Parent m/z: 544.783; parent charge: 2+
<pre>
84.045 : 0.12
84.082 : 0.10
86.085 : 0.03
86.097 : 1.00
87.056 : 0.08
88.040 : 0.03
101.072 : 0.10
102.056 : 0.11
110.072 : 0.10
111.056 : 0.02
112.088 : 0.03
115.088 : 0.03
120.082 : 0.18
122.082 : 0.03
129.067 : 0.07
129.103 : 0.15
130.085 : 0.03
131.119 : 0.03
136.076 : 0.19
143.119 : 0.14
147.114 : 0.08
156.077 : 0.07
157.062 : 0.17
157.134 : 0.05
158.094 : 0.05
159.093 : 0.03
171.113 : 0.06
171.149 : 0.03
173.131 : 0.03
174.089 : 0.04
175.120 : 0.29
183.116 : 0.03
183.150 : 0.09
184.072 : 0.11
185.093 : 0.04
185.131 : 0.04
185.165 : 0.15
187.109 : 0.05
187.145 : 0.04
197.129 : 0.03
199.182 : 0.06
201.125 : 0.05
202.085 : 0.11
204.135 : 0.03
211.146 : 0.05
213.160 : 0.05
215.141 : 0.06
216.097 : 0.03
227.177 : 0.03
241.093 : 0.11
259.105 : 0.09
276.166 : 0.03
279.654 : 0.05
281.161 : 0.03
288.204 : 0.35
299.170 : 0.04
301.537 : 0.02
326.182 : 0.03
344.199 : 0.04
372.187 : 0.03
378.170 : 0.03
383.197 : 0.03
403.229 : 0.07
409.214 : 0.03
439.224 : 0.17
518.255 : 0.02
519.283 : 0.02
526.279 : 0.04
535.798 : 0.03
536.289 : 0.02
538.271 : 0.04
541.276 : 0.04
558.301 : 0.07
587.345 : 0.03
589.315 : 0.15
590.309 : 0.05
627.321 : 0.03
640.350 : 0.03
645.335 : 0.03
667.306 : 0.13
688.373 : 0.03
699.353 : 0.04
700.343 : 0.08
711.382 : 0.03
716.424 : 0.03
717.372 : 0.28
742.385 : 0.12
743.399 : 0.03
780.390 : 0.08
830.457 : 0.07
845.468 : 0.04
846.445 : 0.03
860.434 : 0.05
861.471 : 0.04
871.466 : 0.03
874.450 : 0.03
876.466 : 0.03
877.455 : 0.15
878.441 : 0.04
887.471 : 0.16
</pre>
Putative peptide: [+57.0215]-GSGIQWDLR
Est. probability: 70%
Peak assignments:
| m/z | ion |
|---|---|
| 86.097 | immonium L/I |
| 288.204 | y2 |
| 175.120 | y1 |
| 717.372 | y5 |
| 887.471 | y7 |
| 589.315 | y4 |
| 143.119 | internal GI-CO |
| 84.045 | immonium Q-NH3 |
| 241.093 | b3-H2O |
| 202.085 | b2 |
| 184.072 | b2-H2O |
| 101.072 | immonium Q |
| 259.105 | b3 |
| 700.343 | y5-NH3 |
| 87.056 | a1 |
| 830.457 | y6 |
| 403.229 | y3 |
| 171.113 | internal GI |
| 158.094 | y1-NH3 |
| 699.353 | y5-H2O |
| 174.089 | a2 |
| 159.093 | immonium W |
| 88.040 | immonium D |
| 112.088 | immonium R-NH3 |
| 372.187 | b4 |

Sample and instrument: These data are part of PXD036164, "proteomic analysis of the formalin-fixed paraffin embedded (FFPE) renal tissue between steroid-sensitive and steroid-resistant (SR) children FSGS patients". In terms of species, the sample is from Homo sapiens. Conditions of this sample: material: kidney biopsy, formalin-fixed paraffin-embedded; clinical group: focal segmental glomerulosclerosis (children). The sample was digested using trypsin. Precursors were fragmented using HCD; instrument: Q Exactive HF.